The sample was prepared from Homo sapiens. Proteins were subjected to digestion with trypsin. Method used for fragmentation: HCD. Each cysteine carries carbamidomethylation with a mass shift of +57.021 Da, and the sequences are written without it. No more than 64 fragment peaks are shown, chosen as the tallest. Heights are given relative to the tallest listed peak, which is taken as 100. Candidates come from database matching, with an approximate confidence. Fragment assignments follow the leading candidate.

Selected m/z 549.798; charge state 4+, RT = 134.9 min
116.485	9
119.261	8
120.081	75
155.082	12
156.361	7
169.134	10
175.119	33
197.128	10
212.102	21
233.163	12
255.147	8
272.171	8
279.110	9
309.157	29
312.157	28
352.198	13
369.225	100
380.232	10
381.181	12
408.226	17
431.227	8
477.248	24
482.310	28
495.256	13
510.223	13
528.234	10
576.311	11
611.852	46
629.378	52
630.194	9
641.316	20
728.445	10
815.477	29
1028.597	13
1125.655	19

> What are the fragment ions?
175.12 -> y1; 272.17 -> y2; 369.23 -> y3; 482.31 -> y4; 629.38 -> y5; 728.45 -> y6; 815.48 -> y7; 1028.60 -> y9; 1125.66 -> y10; 611.85 -> y11(2+); 431.23 -> b4; 255.15 -> y2-17; 352.20 -> y3-17; 169.13 -> internal-PV-28; 197.13 -> internal-PV; 212.10 -> internal-PN; 309.16 -> internal-PPN; 312.16 -> internal-PVD; 408.23 -> internal-PPNV; 495.26 -> internal-PPNVS; 528.23 -> internal-PVDSE; 641.32 -> internal-PVDSEL; 120.08 -> F immonium

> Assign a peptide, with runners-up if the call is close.
VSFPVDSELPPNVSVFIPPR - near certain, 99%

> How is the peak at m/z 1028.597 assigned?
The identity of the m/z 1028.597 peak is y9: the last 9 residues (NVSVFIPPR), charge 1+.

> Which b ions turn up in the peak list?
b4.

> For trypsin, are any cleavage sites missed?
The peptide contains none.

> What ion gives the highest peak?
mz=369.225; ion=y3; description=the last 3 residues (PPR), charge 1+